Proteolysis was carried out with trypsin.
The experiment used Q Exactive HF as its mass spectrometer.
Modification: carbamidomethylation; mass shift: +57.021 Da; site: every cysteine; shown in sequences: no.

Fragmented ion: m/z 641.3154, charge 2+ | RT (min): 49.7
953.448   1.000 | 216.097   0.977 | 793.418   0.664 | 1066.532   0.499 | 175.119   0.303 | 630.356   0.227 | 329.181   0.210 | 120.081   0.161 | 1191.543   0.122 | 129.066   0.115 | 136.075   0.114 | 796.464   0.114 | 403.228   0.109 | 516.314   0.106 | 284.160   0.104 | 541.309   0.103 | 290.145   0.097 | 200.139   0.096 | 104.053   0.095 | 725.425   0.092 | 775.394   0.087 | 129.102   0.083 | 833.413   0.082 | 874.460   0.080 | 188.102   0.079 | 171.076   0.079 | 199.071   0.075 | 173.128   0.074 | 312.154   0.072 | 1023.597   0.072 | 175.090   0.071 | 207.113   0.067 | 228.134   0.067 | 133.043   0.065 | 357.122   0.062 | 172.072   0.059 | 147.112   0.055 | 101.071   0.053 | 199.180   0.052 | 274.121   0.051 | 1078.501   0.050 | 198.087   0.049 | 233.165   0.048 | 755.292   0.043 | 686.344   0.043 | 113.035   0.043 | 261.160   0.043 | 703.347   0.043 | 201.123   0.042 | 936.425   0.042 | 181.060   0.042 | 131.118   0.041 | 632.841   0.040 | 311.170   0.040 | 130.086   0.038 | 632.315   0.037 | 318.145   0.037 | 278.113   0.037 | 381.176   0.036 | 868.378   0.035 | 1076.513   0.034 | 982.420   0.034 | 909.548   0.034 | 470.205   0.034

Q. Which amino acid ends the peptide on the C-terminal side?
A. R, that is, arginine.

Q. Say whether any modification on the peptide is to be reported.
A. No, none to report.

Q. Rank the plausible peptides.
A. TNICYNLLDR
Estimated probability: 0.99

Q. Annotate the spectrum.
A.
133.04,immonium C(cam)
136.08,immonium Y
175.12,y1
188.10,a2
198.09,b2-18
199.07,b2-17
200.14,NI-28 internal
216.10,b2
228.13,NI internal
274.12,IC internal
278.11,YN internal
290.15,y2
311.17,b3-18
312.15,b3-17
329.18,b3
403.23,y3
516.31,y4
630.36,y5
632.32,precursor-18^2+
793.42,y6
936.43,y7-17
953.45,y7
1066.53,y8

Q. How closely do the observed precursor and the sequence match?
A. Theoretical m/z 641.3164; mass error -1.6 ppm.

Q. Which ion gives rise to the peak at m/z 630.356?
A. It is y5 at m/z 630.356: the last 5 residues (NLLDR), charge 1+.

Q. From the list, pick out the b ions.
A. b2 and b3.

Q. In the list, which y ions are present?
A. y1, y2, y3, y4, y5, y6, y7 and y8.